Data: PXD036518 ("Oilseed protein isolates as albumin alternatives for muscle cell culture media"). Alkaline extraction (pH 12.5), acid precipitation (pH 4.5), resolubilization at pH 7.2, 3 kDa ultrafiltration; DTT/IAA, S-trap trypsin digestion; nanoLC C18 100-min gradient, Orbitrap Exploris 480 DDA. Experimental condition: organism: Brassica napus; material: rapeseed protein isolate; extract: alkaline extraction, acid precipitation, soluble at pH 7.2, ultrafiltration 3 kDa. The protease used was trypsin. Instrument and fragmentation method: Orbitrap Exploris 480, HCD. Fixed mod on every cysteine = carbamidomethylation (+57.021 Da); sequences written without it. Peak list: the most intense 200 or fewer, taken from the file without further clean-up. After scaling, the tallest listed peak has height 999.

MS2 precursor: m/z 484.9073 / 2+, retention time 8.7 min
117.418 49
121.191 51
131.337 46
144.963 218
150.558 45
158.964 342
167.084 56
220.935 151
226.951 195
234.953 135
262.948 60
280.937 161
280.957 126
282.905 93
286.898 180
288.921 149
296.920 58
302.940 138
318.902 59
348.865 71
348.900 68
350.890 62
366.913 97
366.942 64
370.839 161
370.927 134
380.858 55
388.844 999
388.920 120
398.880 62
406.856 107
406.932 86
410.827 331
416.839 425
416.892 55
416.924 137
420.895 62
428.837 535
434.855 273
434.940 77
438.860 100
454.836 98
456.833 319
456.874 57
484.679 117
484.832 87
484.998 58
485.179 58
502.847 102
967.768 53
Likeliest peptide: unidentified
Precursor neutral mass: 967.800 Da